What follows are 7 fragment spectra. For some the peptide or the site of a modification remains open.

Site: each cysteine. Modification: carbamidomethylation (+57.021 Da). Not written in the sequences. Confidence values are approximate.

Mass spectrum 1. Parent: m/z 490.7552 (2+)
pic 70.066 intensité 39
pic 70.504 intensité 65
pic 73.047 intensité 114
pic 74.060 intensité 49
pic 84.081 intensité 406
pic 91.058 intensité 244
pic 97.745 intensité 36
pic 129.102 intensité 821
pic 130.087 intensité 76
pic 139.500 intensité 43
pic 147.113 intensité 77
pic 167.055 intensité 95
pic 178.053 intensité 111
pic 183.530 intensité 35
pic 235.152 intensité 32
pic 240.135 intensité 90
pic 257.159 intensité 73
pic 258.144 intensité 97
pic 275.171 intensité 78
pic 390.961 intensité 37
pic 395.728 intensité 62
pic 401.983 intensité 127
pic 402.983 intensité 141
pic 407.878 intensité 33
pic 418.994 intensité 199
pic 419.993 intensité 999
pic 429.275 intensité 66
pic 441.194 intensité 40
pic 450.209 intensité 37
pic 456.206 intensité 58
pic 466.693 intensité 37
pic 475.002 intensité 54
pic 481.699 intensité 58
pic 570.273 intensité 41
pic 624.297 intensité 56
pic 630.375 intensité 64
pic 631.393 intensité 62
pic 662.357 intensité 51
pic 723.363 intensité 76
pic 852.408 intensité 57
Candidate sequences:
#1 KEVFSDQK (confidence 0.90)
Fragment annotation:
ion	m/z
y1-H2O+	129.102
Imm-K-NH3	84.081
b2+	258.144
b2-H2O+	240.135
y2+	275.171
y1+	147.113
y6+	723.363
y1-NH3+	130.087
y2-H2O+	257.159
y7+	852.408
y5+	624.297

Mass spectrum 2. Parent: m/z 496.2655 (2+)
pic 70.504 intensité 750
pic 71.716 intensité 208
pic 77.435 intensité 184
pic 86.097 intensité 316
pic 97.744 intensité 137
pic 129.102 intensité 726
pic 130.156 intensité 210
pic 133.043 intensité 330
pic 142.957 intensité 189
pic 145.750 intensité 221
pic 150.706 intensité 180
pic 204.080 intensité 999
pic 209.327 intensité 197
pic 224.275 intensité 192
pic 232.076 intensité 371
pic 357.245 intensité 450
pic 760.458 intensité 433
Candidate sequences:
#1 CASSTKPKL (confidence 0.90)
Fragment annotation:
ion	m/z
a2+	204.080
y3+	357.245
y7+	760.458
b2+	232.076
a1+	133.043
Imm-L/I	86.097

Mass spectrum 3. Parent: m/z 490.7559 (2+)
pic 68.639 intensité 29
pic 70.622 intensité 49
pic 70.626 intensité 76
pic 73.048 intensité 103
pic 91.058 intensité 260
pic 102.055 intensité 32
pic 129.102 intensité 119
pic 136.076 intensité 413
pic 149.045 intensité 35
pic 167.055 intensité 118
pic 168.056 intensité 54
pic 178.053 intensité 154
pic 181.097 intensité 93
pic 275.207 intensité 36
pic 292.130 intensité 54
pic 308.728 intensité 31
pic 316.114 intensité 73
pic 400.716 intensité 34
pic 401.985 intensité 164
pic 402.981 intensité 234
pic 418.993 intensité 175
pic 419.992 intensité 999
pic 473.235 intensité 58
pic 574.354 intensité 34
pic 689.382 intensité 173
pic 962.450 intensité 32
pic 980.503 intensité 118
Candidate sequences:
#1 YQDEAVKK (confidence 0.90)
Fragment annotation:
ion	m/z
Imm-Y	136.076
y6+	689.382
y1-H2O+	129.102
parent+	980.503
b2+	292.130
y2+	275.207
y5+	574.354
y7-NH3++	400.716
Imm-E	102.055

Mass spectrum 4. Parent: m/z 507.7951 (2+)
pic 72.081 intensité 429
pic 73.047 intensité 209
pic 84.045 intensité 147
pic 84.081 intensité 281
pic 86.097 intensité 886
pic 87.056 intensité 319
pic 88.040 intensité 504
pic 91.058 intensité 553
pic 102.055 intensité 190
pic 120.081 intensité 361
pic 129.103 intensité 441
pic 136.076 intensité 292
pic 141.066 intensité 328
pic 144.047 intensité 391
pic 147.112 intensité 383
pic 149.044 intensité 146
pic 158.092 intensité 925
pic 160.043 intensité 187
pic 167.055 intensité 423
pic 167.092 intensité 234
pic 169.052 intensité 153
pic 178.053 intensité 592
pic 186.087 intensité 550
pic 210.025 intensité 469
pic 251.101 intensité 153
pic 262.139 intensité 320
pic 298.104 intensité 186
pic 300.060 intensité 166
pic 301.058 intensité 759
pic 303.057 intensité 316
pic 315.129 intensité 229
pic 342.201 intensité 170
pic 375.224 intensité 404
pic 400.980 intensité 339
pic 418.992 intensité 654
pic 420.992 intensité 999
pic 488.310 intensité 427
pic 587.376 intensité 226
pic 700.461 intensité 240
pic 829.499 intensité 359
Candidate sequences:
#1 NAELVIIDK (confidence 0.99)
Fragment annotation:
ion	m/z
a2+	158.092
Imm-L/I	86.097
b2+	186.087
Imm-D	88.040
y1-H2O+	129.103
Imm-V	72.081
y4+	488.310
y3+	375.224
y1+	147.112
y7+	829.499
y2+	262.139
a1+	87.056
Imm-K-NH3	84.081
y6+	700.461
b3+	315.129
y5+	587.376
Imm-E	102.055
b3-NH3+	298.104
internal ELV	342.201
Imm-E-H2O	84.045

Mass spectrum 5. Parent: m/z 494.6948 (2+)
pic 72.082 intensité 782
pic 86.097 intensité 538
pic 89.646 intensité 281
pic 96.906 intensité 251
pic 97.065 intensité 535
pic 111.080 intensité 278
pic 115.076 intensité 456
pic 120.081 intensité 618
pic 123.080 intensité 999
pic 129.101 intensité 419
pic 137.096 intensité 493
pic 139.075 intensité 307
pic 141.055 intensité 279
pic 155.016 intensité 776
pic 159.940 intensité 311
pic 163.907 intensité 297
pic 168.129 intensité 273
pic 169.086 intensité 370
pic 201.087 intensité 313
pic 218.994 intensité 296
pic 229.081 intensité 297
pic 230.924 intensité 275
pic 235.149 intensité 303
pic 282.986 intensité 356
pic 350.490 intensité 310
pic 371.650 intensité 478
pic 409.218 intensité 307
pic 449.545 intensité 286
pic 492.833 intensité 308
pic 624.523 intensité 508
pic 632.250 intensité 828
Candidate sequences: no peptide assigned

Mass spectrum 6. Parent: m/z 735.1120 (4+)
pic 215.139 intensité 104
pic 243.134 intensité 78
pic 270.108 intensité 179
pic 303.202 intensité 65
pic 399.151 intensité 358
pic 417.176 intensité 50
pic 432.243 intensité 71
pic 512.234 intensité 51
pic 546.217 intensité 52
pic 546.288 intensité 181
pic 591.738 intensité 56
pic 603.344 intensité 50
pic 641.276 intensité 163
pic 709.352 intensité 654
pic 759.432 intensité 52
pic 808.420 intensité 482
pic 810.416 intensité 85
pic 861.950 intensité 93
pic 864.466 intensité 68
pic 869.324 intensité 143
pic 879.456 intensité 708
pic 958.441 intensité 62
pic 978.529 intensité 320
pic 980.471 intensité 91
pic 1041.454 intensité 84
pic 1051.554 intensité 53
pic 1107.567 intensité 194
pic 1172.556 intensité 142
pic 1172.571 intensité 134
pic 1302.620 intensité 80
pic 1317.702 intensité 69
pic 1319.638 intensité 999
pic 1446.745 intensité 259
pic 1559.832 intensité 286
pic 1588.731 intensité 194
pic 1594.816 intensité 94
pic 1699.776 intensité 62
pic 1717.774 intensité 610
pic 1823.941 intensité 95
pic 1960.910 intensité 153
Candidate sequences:
#1 DKNHYSNVTLFPGDEIEVAVYNEGVK (confidence 0.99)
Fragment annotation:
ion	m/z
b11+	1319.638
y8+	879.456
y6+	709.352
b15+	1717.774
y7+	808.420
internal PGDE	399.151
y9+	978.529
b14+	1588.731
y10+	1107.567
y5+	546.288
internal PGD	270.108
internal PGDEIE	641.276
b10+	1172.571
internal TL	215.139
b11-NH3+	1302.620
internal EI	243.134
y4+	432.243
y3+	303.202
b15-H2O+	1699.776
b8+	958.441
internal PGDEI	512.234
internal FPGD	417.176

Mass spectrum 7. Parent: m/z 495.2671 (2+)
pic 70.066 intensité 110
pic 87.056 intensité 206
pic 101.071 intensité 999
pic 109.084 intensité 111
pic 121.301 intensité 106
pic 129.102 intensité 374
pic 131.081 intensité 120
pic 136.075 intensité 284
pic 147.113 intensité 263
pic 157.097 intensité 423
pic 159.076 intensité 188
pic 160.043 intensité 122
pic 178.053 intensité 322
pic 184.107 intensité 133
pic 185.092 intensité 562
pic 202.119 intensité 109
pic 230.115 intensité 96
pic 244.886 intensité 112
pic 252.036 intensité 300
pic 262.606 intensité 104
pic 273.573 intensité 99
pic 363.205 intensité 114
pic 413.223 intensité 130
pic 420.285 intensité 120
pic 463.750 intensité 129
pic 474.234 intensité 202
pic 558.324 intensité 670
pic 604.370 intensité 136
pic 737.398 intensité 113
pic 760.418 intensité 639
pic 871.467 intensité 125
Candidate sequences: no peptide assigned

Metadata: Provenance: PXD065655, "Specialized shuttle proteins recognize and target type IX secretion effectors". The specimen is from Flavobacterium johnsoniae. The protease here was trypsin. Instrument | Q Exactive Plus. The software merged each recognised isotope cluster into one peak at charge 1.